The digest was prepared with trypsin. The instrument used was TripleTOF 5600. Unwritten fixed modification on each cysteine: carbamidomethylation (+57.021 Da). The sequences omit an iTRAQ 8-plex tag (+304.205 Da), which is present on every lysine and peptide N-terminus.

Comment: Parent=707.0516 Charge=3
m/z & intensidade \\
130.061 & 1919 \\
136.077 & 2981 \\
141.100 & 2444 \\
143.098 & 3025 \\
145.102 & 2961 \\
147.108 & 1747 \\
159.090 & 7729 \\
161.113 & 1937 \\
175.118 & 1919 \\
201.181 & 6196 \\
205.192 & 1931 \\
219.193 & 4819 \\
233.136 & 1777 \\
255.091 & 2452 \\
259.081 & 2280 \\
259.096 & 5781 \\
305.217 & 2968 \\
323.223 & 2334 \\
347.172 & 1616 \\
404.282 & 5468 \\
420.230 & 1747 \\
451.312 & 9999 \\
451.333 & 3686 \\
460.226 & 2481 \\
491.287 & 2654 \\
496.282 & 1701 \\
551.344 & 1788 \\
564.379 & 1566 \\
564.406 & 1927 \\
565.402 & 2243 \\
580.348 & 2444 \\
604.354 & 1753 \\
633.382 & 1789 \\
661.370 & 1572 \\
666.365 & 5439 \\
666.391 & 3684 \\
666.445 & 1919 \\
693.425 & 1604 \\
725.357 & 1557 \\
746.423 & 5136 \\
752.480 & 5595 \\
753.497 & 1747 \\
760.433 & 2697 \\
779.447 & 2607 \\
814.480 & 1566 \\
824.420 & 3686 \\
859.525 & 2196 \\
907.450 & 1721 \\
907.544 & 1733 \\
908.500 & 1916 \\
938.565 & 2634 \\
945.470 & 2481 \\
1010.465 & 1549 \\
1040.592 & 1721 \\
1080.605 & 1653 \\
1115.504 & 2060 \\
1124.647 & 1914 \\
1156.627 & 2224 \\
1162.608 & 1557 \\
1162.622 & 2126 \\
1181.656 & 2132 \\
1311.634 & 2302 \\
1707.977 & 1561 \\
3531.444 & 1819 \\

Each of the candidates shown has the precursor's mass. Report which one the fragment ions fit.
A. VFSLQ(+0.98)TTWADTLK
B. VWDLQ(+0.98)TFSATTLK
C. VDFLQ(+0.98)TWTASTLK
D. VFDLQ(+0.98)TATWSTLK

VFDLQ(+0.98)TATWSTLK, labeled D.

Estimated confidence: strong, 85%
Alternatives: VFDLQTATWSTLK as its M+1 isotope: very weak, 15%
Interpreted peaks, assuming the first: y1 = 451.312, imm W = 159.090, y4 = 752.480, b1 = 404.282, b3 = 666.365, cleaved tag = 305.217, y5 = 938.565, b4 = 779.447, b8 = 1181.656, y2 = 564.406, b5 = 908.500, b2 = 551.344, b7 = 1080.605